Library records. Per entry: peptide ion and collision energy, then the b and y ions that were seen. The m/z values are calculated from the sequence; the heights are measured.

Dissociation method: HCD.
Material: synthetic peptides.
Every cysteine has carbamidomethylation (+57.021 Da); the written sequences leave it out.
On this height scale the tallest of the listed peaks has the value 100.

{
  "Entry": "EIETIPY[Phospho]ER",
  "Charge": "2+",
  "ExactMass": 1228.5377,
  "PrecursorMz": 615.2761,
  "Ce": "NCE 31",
  "peaks": [[175.119, 16, "y1"], [243.134, 9, "b2"], [304.162, 1, "y2"], [322.626, 8, "y4++"], [372.177, 3, "b3"], [379.168, 1, "y5++"], [473.224, 4, "b4"], [644.244, 100, "y4"], [757.328, 12, "y5"], [858.376, 19, "y6"], [987.418, 9, "y7"]]
}

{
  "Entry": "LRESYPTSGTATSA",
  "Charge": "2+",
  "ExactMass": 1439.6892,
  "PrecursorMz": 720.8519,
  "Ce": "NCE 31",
  "peaks": [[177.087, 50, "y2"], [270.192, 3, "b2"], [278.135, 28, "y3"], [399.235, 5, "b3"], [450.219, 3, "y5"], [486.267, 11, "b4"], [496.246, 5, "b9++"], [546.770, 23, "b10++"], [582.288, 13, "b11++"], [594.273, 5, "y7"], [632.812, 18, "b12++"], [649.330, 100, "b5"], [676.328, 6, "b13++"], [746.383, 5, "b6"], [792.373, 26, "y9"], [847.431, 36, "b7"], [934.463, 20, "b8"], [991.484, 22, "b9"], [1092.532, 30, "b10"], [1163.569, 61, "b11"], [1264.617, 20, "b12"]]
}

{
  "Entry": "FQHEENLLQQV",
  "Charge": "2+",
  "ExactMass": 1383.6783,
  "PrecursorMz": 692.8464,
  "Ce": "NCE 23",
  "peaks": [[118.086, 1, "y1"], [246.145, 50, "y2"], [276.134, 2, "b2"], [374.203, 23, "y3"], [413.193, 3, "b3"], [449.706, 8, "b7++"], [487.287, 8, "y4"], [506.248, 13, "b8++"], [542.236, 3, "b4"], [570.278, 28, "b9++"], [600.372, 3, "y5"], [634.307, 42, "b10++"], [671.278, 7, "b5"], [714.414, 1, "y6"], [785.321, 13, "b6"], [898.405, 58, "b7"], [1011.489, 100, "b8"], [1109.559, 2, "y9"], [1139.548, 85, "b9"], [1267.607, 3, "b10"]]
}

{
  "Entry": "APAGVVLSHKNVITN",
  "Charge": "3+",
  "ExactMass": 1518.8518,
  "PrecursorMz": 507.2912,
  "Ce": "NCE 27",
  "peaks": [[133.061, 77, "y1"], [169.097, 51, "b2"], [234.108, 86, "y2"], [240.134, 16, "b3"], [297.156, 7, "b4"], [347.193, 7, "y3"], [396.224, 12, "b5"], [413.233, 5, "y7++"], [456.749, 7, "y8++"], [495.293, 9, "b6"], [513.291, 7, "y9++"], [537.806, 12, "b11++"], [562.825, 12, "y10++"], [587.341, 28, "b12++"], [608.377, 40, "b7"], [612.359, 5, "y11++"], [640.870, 40, "y12++"], [643.883, 26, "b13++"], [676.388, 100, "y13++"], [688.399, 5, "y6"], [694.406, 19, "b14++"], [695.409, 5, "b8"], [724.915, 28, "y14++"], [825.458, 5, "y7"], [912.490, 9, "y8"], [1025.574, 5, "y9"]]
}

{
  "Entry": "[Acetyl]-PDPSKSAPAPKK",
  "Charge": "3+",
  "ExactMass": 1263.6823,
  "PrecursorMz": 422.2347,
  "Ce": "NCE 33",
  "peaks": [[147.113, 19, "y1"], [186.634, 2, "y3++"], [255.098, 18, "b2"], [270.679, 23, "y5++"], [275.208, 15, "y2"], [306.197, 1, "y6++"], [352.150, 3, "b3"], [372.261, 100, "y3"], [413.761, 8, "y8++"], [439.182, 4, "b4"], [443.298, 20, "y4"], [457.277, 8, "y9++"], [505.803, 54, "y10++"], [540.350, 55, "y5"], [563.317, 9, "y11++"], [567.277, 4, "b5"], [611.388, 13, "y6"], [654.309, 16, "b6"], [698.420, 36, "y7"], [725.346, 9, "b7"], [826.515, 12, "y8"], [913.547, 15, "y9"]]
}

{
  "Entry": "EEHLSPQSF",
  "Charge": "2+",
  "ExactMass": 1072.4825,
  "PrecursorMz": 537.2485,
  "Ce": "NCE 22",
  "peaks": [[166.086, 52, "y1"], [253.118, 100, "y2"], [347.164, 2, "b6++"], [381.177, 2, "y3"], [396.151, 3, "b3"], [411.193, 24, "b7++"], [454.709, 52, "b8++"], [478.230, 24, "y4"], [509.235, 10, "b4"], [565.262, 4, "y5"], [596.267, 42, "b5"], [693.320, 4, "b6"], [821.379, 99, "b7"], [908.411, 37, "b8"]]
}

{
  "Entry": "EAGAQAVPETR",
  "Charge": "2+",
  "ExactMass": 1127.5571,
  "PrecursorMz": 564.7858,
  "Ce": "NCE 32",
  "peaks": [[175.119, 14, "y1"], [201.087, 6, "b2"], [258.108, 9, "b3"], [276.167, 18, "y2"], [329.146, 4, "b4"], [405.209, 1, "y3"], [457.204, 2, "b5"], [502.262, 100, "y4"], [528.241, 4, "b6"], [601.330, 30, "y5"], [627.310, 1, "b7"], [672.367, 50, "y6"], [800.426, 27, "y7"], [871.463, 5, "y8"], [928.485, 14, "y9"]]
}

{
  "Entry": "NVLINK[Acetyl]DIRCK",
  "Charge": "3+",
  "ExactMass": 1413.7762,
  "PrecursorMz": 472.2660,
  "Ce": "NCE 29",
  "peaks": [[147.113, 4, "y1"], [214.119, 20, "b2"], [288.668, 10, "y4++"], [307.143, 3, "y2"], [327.203, 4, "b3"], [431.234, 8, "y6++"], [463.245, 7, "y3"], [488.256, 54, "y7++"], [544.798, 63, "y8++"], [576.329, 12, "y4"], [601.340, 100, "y9++"], [650.874, 5, "y10++"], [691.356, 12, "y5"], [861.461, 8, "y6"], [975.504, 24, "y7"], [1088.588, 2, "y8"]]
}

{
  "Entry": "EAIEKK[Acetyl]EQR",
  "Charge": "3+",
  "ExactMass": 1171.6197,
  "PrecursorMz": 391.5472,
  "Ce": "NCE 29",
  "peaks": [[175.119, 18, "y1"], [201.087, 4, "b2"], [301.666, 7, "y4++"], [303.178, 52, "y2"], [365.714, 86, "y5++"], [430.235, 100, "y6++"], [432.220, 52, "y3"], [486.777, 54, "y7++"], [522.296, 13, "y8++"], [602.326, 84, "y4"], [730.421, 29, "y5"], [859.463, 17, "y6"]]
}

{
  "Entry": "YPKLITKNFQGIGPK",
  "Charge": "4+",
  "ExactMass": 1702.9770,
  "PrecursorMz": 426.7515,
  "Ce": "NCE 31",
  "peaks": [[147.113, 29, "y1"], [151.097, 2, "y3++"], [207.639, 4, "y4++"], [244.166, 52, "y2"], [261.123, 5, "b2"], [301.187, 100, "y3"], [369.218, 2, "b9+++"], [389.218, 6, "b3"], [414.271, 14, "y4"], [439.263, 20, "y12+++"], [471.293, 70, "y5"], [479.790, 8, "b8++"], [481.961, 7, "y13+++"], [494.782, 12, "y9++"], [502.302, 17, "b4"], [514.312, 33, "y14+++"], [545.306, 34, "y10++"], [553.324, 53, "b9++"], [599.351, 10, "y6"], [601.848, 14, "y11++"], [615.386, 8, "b5"], [645.864, 4, "b11++"], [658.390, 30, "y12++"], [702.406, 9, "b12++"], [716.434, 4, "b6"], [722.438, 17, "y13++"], [746.420, 11, "y7"], [860.462, 22, "y8"], [988.557, 3, "y9"], [1089.605, 4, "y10"]]
}

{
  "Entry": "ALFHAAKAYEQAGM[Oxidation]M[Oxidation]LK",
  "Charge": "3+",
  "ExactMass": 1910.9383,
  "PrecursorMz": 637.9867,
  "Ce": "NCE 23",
  "peaks": [[147.113, 18, "y1"], [185.128, 24, "b2"], [260.197, 6, "y2"], [332.197, 6, "b3"], [469.256, 41, "b4"], [487.266, 18, "b9++"], [540.293, 22, "b5"], [551.788, 39, "b10++"], [554.268, 6, "y4"], [611.289, 73, "y5"], [615.817, 53, "b11++"], [651.336, 55, "b12++"], [682.326, 57, "y6"], [686.834, 39, "y12++"], [722.352, 100, "y13++"], [790.882, 92, "y14++"], [810.385, 33, "y7"], [864.416, 59, "y15++"], [883.424, 10, "b16++"], [939.427, 18, "y8"]]
}

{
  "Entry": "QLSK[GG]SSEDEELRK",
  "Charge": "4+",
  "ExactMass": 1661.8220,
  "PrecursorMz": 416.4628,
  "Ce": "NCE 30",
  "peaks": [[147.113, 16, "y1"], [208.653, 8, "y3++"], [242.150, 7, "b2"], [273.174, 2, "y4++"], [303.214, 14, "y2"], [337.695, 16, "y5++"], [395.209, 29, "y6++"], [416.298, 43, "y3"], [459.730, 30, "y7++"], [474.567, 7, "y11+++"], [503.246, 68, "y8++"], [545.341, 36, "y4"], [546.762, 100, "y9++"], [674.383, 31, "y5"], [789.410, 44, "y6"], [918.453, 15, "y7"], [1005.485, 4, "y8"], [1092.517, 7, "y9"]]
}